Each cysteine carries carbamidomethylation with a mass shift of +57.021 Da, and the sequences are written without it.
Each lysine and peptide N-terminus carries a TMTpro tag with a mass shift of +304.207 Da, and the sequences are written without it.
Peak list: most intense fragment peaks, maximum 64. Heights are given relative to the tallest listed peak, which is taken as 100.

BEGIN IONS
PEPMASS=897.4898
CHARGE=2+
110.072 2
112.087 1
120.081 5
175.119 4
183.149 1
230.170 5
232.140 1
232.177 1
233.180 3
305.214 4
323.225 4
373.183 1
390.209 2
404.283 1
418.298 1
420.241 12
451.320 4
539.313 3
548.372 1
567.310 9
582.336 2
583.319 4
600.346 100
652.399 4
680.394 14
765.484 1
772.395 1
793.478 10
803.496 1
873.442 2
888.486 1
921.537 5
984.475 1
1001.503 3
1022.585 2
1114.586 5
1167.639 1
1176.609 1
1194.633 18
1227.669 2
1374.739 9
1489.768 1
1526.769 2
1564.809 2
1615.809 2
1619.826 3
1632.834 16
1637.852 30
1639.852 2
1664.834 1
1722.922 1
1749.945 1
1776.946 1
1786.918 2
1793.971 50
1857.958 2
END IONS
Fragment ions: {"600.346": "y6", "1793.971": "prec", "1194.633": "b8", "680.394": "b3", "420.241": "b1", "793.478": "b4", "567.310": "b2", "1374.739": "y13", "1114.586": "y11", "120.081": "immonium F", "921.537": "b5", "175.119": "y1", "652.399": "a3", "305.214": "cleaved tag", "583.319": "y6-NH3", "539.313": "a2", "1001.503": "y10", "873.442": "y9", "582.336": "y6-H2O", "1227.669": "y12", "390.209": "y4", "1022.585": "b6", "772.395": "y8", "888.486": "prec-H2O++", "232.140": "y2", "984.475": "y10-NH3", "765.484": "a4", "373.183": "y4-NH3", "112.087": "immonium R-NH3"}
Candidate sequences:
* DFIIQTGDPLGTGR	99%
Modified residues: only the fixed ones | Formula: C73[13C]7H129N19[15N]2O25 | Calculated mass: 1792.9644 Da | Precursor mass error: +0.4 ppm | Explained intensity: 75% | Bond coverage: 10 of 13 | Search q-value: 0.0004 | Protein match: Peptidyl-prolyl cis-trans isomerase (PPIL4, A0A9F2Q333) | Position in protein: 48-61 | Observed mass: 1792.965 Da | Residues whose order the peaks leave open: G7-D8, P9-L10, G11-T12

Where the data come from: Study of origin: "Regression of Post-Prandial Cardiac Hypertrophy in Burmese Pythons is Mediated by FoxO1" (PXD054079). Taxon: Python bivittatus. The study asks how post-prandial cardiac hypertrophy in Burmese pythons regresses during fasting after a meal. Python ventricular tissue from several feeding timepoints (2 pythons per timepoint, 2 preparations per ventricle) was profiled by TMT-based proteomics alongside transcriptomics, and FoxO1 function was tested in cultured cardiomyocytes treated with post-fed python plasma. Sample conditions: material: heart ventricle tissue; mixed: pooled feeding timepoints (TMT multiplex). enzyme=trypsin. Instrument = Q Exactive HF-X. The peak lists were processed by MaxQuant, which moves fragments of known charge to their 1+ m/z.